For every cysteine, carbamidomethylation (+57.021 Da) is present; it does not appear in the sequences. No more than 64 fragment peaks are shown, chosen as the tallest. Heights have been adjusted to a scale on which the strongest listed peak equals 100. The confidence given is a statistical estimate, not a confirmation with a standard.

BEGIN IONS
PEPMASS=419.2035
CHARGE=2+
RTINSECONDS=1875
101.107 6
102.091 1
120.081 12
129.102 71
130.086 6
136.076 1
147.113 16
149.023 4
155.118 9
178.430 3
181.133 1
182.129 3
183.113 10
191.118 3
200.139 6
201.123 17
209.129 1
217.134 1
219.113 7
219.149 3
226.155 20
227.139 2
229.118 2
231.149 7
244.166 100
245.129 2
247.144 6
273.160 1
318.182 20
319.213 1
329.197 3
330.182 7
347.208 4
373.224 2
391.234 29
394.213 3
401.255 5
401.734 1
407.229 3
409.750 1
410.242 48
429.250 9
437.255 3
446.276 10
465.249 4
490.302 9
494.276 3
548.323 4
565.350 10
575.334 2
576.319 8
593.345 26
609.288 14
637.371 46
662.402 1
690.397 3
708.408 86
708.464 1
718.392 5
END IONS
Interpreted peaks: 147.113 (y(1) +K), 244.166 (y(2) +P), 407.229 (y(3) +Y), 609.288 (y(5) +SD), 229.118 (b(2) +DL), 129.102 (y(1)-H2O), 130.086 (y(1)-NH3), 226.155 (y(2)-H2O), 227.139 (y(2)-NH3), 201.123 (a(2)), 101.107 (immonium K), 136.076 (immonium Y)
Best match: DLSDYPK, probability 0.95
Modified residues: none; Theoretical neutral mass: 836.3916 Da; Cleavages seen: 4 of 6; Termini: one end was not made by the enzyme; Order taken from the database: D1-L2, S3-D4

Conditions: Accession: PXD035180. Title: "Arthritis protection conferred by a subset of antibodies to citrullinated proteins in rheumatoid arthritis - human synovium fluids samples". In terms of species, the sample is from Homo sapiens. Synovial fluid from rheumatoid arthritis patients was subjected to immunoprecipitation with monoclonal anti-citrullinated protein antibodies (E4, L2, and the non-citrulline-binding mutant E4m) to identify captured proteins. Conditions of this sample: material: synovial fluid, immunoprecipitated; clinical group: rheumatoid arthritis. The proteins had been digested by trypsin. Instrument: Orbitrap Fusion Lumos, HCD.